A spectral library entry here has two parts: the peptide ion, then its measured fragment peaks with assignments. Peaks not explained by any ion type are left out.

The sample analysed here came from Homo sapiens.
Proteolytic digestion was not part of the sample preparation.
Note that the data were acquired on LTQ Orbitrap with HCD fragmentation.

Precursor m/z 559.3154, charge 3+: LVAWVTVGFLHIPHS
> 110.071 ... 11.8 imm(H)
> 120.080 ... 15.6 imm(F)
> 159.091 ... 22.4 imm(W)
> 185.164 ... 100.0 a2
> 213.159 ... 41.8 b2
> 243.108 ... 9.0 y2
> 284.195 ... 9.6 b3
> 322.150 ... 9.4 y3-18
> 340.160 ... 35.4 y3
> 357.191 ... 12.2 internal VAW
> 453.243 ... 8.6 y4
> 454.242 ... 10.0 y8(2+)
> 455.238 ... 14.9 internal GFLH
> 458.237 ... 5.8 internal AWVT
> 503.775 ... 5.3 y9(2+)
> 511.300 ... 4.7 internal FLHI
> 554.302 ... 14.1 y10(2+)
> 590.303 ... 9.4 y5
> 603.832 ... 7.1 y11(2+)
> 703.385 ... 4.1 y6
> 907.475 ... 20.9 y8
> 1006.540 ... 8.3 y9
> 1107.588 ... 17.6 y10
> 1206.656 ... 8.5 y11
How sure: almost certain

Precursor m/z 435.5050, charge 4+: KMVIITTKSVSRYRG
> 136.075 ... 37.7 imm(Y)
> 284.185 ... 49.9 b5-18(2+)
> 412.721 ... 35.8 y7(2+)
> 472.295 ... 22.4 b4
> 476.769 ... 33.4 y8(2+)
> 527.293 ... 55.1 y9(2+)
> 577.816 ... 100.0 y10(2+)
> 585.374 ... 26.1 b5
> 634.359 ... 70.9 y11(2+)
> 690.900 ... 44.3 y12(2+)
> 740.436 ... 13.9 y13(2+)
> 807.410 ... 24.2 y7-17
How sure: almost certain

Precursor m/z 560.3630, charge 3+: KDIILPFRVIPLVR
> 120.080 ... 26.5 imm(F)
> 175.118 ... 11.4 y1
> 226.118 ... 8.2 b2-18
> 227.102 ... 7.6 b2-17
> 227.175 ... 4.1 internal II
> 244.128 ... 9.6 b2
> 340.185 ... 5.6 b3-17
> 357.212 ... 7.5 b3
> 484.323 ... 6.7 y4
> 540.338 ... 7.8 y9-17(2+)
> 548.849 ... 13.3 y9(2+)
> 549.352 ... 16.4 y9(2+)+i
> 554.683 ... 4.0 precursor-17(3+)
> 555.019 ... 8.1 precursor-17(3+)+i
> 605.393 ... 24.3 y10(2+)
> 661.935 ... 33.5 y11(2+)
> 696.472 ... 5.0 y6
> 718.476 ... 61.3 y12(2+)
> 775.989 ... 100.0 y13(2+)
> 1079.665 ... 7.4 y9-17
How sure: almost certain

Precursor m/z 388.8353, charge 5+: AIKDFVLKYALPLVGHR
> 120.080 ... 10.1 imm(F)
> 136.075 ... 27.2 imm(Y)
> 157.133 ... 34.5 a2
> 175.118 ... 36.8 y1
> 183.149 ... 49.0 internal LP-28
> 195.087 ... 9.8 internal GH
> 206.117 ... 36.3 b4-17(2+)
> 207.112 ... 8.5 internal YA-28
> 211.143 ... 22.4 internal LP
> 226.805 ... 8.3 y6(3+)
> 235.107 ... 10.8 internal YA
> 242.185 ... 6.7 internal IK
> 244.128 ... 6.4 internal KD
> 295.150 ... 7.4 y2-17
> 312.178 ... 7.1 y2
> 339.705 ... 20.0 y6(2+)
> 352.172 ... 9.2 y3-17
> 362.170 ... 10.1 internal DFV
> 363.201 ... 7.9 internal KYA
> 369.198 ... 61.7 y3
> 391.196 ... 9.9 internal KDF
> 428.249 ... 7.0 b4
> 451.238 ... 7.0 y4-17
> 468.266 ... 100.0 y4
> 476.287 ... 10.1 internal LKYA
> 490.264 ... 6.8 internal KDFV
> 581.350 ... 48.2 y5
> 674.385 ... 9.2 b6
> 678.403 ... 14.1 y6
How sure: almost certain

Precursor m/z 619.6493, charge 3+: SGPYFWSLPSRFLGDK
> 117.065 ... 7.7 a2
> 120.080 ... 30.9 imm(F)
> 129.102 ... 32.5 y1-18
> 130.086 ... 8.3 y1-17
> 136.075 ... 32.2 imm(Y)
> 145.060 ... 10.2 b2
> 147.112 ... 11.7 y1
> 159.091 ... 28.1 imm(W)
> 242.112 ... 16.8 b3
> 262.139 ... 7.3 y2
> 319.160 ... 11.2 y3
> 403.175 ... 7.4 internal FWS-18
> 408.191 ... 9.3 internal PYF
> 421.186 ... 12.6 internal FWS
> 460.251 ... 27.9 y8(2+)
> 516.792 ... 11.6 y9(2+)
> 560.310 ... 16.5 y10(2+)
> 571.627 ... 11.8 y14(3+)
> 644.839 ... 9.5 y11-17(2+)
> 653.349 ... 39.5 y11(2+)
> 726.883 ... 51.1 y12(2+)
> 808.415 ... 24.5 y13(2+)
> 822.438 ... 7.9 y7
> 901.485 ... 6.2 y8-18
> 902.476 ... 6.2 y8-17
> 919.496 ... 100.0 y8
> 1032.579 ... 18.1 y9
> 1119.610 ... 48.2 y10
> 1305.687 ... 12.1 y11
How sure: almost certain